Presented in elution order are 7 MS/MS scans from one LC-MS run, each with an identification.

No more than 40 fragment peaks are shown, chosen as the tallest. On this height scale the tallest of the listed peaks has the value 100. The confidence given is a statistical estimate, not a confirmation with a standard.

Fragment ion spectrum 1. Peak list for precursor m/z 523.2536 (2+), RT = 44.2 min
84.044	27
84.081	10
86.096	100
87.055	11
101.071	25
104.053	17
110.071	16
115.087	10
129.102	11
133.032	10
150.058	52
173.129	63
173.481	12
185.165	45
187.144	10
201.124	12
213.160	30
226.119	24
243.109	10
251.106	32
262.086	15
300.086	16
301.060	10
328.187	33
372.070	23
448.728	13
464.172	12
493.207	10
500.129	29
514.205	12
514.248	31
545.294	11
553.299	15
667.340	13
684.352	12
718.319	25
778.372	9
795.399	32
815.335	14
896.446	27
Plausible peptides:
  IVDPQNQTM, 0.99
Peak assignments:
- 150.058: y1
- 251.106: y2
- 493.207: y4
- 718.319: y6
- 213.160: b2
- 328.187: b3
- 553.299: b5
- 667.340: b6
- 795.399: b7
- 896.446: b8
- 815.335: y7-H2O
- 778.372: b7-NH3
- 185.165: a2
- 514.248: precursor-H2O 2+
- 226.119: PQ internal
- 243.109: QN internal
- 84.044: imm Q-NH3
- 86.096: imm L/I
- 87.055: imm N
- 101.071: imm Q
- 104.053: imm M

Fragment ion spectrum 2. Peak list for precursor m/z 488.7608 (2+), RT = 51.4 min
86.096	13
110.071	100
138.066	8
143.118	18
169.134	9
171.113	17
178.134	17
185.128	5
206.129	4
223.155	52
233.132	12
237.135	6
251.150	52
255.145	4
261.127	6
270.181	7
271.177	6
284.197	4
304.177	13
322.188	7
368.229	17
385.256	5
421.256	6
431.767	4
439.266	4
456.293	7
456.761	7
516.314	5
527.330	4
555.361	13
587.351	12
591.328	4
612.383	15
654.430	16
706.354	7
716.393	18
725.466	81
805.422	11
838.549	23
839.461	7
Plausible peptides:
  M(ox)LEALERV, 0.90
Peak assignments:
- 516.314: y4
- 587.351: y5
- 716.393: y6
- 261.127: b2
- 233.132: a2
- 456.761: precursor-CH4SO 2+
- 86.096: imm L/I
Likely co-fragmented peptide: HLAVVAPRL, charge 2, m/z 488.31; its peaks: b2 251.150, b3 322.188, y3 385.256, b4 421.256, y4 456.293, y5 555.361, y6 654.430, y7 725.466, y8 838.549

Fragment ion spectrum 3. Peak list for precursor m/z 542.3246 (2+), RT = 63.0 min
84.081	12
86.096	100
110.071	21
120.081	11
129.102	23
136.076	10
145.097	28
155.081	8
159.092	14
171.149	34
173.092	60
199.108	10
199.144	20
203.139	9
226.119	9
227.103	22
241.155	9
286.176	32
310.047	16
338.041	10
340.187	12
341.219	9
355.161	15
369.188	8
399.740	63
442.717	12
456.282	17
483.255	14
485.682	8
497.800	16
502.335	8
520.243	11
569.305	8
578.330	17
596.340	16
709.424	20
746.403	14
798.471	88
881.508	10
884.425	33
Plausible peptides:
  TALPGAEKLLA, 0.90
Peak assignments:
- 203.139: y2
- 798.471: y8
- 399.740: y8 2+
- 456.282: y9 2+
- 173.092: b2
- 286.176: b3
- 881.508: b9
- 497.800: b10 2+
- 155.081: b2-H2O
- 145.097: a2
- 226.119: PGA internal
- 355.161: PGAE internal
- 483.255: PGAEK internal
- 596.340: PGAEKL internal
- 84.081: imm K-NH3
- 86.096: imm L/I

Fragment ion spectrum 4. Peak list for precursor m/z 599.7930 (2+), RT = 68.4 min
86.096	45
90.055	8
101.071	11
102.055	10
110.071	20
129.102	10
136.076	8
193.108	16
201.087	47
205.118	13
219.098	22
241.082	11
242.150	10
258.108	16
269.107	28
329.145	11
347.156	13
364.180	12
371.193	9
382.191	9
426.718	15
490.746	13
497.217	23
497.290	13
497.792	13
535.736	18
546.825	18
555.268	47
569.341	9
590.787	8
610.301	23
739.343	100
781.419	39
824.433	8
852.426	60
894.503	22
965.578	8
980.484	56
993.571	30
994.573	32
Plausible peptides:
  HMIDLEIQEA, 0.99
Peak assignments:
- 90.055: y1
- 219.098: y2
- 347.156: y3
- 269.107: b2
- 382.191: b3
- 497.217: b4
- 610.301: b5
- 739.343: b6
- 852.426: b7
- 426.718: b7 2+
- 980.484: b8
- 490.746: b8 2+
- 555.268: b9 2+
- 201.087: y2-H2O
- 329.145: y3-H2O
- 364.180: b3-H2O
- 824.433: a7
- 590.787: precursor-H2O 2+
- 242.150: IQ internal
- 258.108: QE internal
- 371.193: EIQ internal
- 86.096: imm L/I
- 101.071: imm Q
- 102.055: imm E
- 110.071: imm H

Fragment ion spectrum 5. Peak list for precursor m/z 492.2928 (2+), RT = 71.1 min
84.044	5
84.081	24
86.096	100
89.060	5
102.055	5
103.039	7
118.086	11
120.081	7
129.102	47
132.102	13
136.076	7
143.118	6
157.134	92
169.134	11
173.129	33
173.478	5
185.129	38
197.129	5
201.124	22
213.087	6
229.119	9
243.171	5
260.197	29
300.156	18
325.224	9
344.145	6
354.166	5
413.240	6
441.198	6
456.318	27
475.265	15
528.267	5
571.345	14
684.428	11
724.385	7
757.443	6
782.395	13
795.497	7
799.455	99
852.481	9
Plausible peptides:
  AIDIDPVKI, 0.99
Peak assignments:
- 132.102: y1
- 260.197: y2
- 456.318: y4
- 571.345: y5
- 684.428: y6
- 799.455: y7
- 185.129: b2
- 300.156: b3
- 413.240: b4
- 528.267: b5
- 724.385: b7
- 852.481: b8
- 243.171: y2-NH3
- 157.134: a2
- 169.134: PV-CO internal
- 197.129: PV internal
- 201.124: ID-CO internal
- 213.087: DP internal
- 229.119: ID internal
- 325.224: PVK internal
- 344.145: DID internal
- 441.198: DIDP internal
- 84.081: imm K-NH3
- 86.096: imm L/I

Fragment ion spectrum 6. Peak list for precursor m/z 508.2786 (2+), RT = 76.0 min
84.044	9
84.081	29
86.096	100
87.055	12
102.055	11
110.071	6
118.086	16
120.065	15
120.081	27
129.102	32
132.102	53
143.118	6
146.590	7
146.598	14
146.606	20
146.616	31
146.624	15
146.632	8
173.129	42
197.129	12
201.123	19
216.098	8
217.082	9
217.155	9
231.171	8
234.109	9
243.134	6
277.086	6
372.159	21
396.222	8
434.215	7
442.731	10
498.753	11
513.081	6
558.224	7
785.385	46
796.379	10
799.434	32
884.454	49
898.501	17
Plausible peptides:
  (pyro)-QLM(ox)EGKVVL, 0.99
Peak assignments:
- 132.102: y1
- 231.171: y2
- 396.222: y7 2+
- 372.159: b3
- 558.224: b5
- 785.385: b7
- 884.454: b8
- 442.731: b8 2+
- 434.215: b8-NH3 2+
- 84.044: a1
- 197.129: a2
- 277.086: M(ox)E internal
- 84.081: imm K-NH3
- 86.096: imm L/I
- 102.055: imm E

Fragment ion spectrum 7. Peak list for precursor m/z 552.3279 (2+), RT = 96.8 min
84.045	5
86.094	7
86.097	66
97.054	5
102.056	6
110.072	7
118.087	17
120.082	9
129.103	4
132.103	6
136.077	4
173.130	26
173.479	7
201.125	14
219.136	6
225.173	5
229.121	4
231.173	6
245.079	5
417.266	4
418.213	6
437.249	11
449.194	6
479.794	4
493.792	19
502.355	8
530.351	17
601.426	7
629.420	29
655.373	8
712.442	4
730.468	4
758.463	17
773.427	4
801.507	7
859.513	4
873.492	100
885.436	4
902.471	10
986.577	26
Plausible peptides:
  RLFLVEDLV, 0.99
Peak assignments:
- 118.087: y1
- 231.173: y2
- 417.266: b3
- 530.351: b4
- 629.420: b5
- 758.463: b6
- 873.492: b7
- 437.249: b7 2+
- 986.577: b8
- 493.792: b8 2+
- 502.355: a4
- 601.426: a5
- 730.468: a6
- 201.125: VE-CO internal
- 229.121: VE internal
- 245.079: ED internal
- 84.045: imm E-H2O
- 86.097: imm L/I
- 102.056: imm E
- 120.082: imm F

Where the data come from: Origin (species): Homo sapiens. Recorded for this sample: run type: fraction series; strain: SK-N-MC expressing HLA-A*02:01; material: cells; health: Ewing sarcoma; treatment: interferon gamma; dose: 100 IU/mL; time: 24 h; extract: HLA class I peptides (bb7.2 immunoprecipitation); fraction: 1. The spectra come from peptides that were not subjected to protease digestion. Fragment spectra were generated by HCD and measured on Orbitrap Fusion.